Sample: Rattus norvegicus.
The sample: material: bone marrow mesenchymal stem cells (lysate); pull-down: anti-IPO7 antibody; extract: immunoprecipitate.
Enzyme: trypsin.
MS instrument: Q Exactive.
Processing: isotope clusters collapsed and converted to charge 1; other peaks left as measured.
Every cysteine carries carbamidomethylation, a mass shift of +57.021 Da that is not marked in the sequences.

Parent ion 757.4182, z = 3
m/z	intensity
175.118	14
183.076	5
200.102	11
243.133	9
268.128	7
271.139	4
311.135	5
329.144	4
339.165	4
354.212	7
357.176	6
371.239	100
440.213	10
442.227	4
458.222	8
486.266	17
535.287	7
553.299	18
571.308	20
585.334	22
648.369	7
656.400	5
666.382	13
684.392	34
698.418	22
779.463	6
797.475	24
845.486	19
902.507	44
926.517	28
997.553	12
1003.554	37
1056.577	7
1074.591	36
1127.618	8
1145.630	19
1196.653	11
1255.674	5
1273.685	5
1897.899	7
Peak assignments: y1 (175.118) | y3 (371.239) | y4 (486.266) | y5 (585.334) | y6 (698.418) | y7 (845.486) | y8 (902.507) | y9 (1003.554) | y10 (1074.591) | y11 (1145.630) | y12 (1273.685) | b4 (357.176) | b5 (458.222) | b6 (571.308) | b7 (684.392) | b8 (797.475) | b9 (926.517) | b10 (997.553) | b12 (1196.653) | y3-NH3 (354.212) | y10-H2O (1056.577) | y11-H2O (1127.618) | y12-H2O (1255.674) | b3-H2O (268.128) | b4-H2O (339.165) | b5-H2O (440.213) | b6-H2O (553.299) | b7-H2O (666.382) | b8-H2O (779.463) | a7 (656.400) | AQ internal (200.102) | LE internal (243.133) | AQA internal (271.139) | EAQ-H2O internal (311.135) | EAQ internal (329.144) | LEAQ internal (442.227)
Call: PSTATLLLEAQAATGFLVDPVR (strong, 90%)
Calculated monoisotopic mass: 2269.2318 Da
Share of listed intensity explained: 96%
Cleavages seen: 17 of 21
Measured neutral mass: 2269.233 Da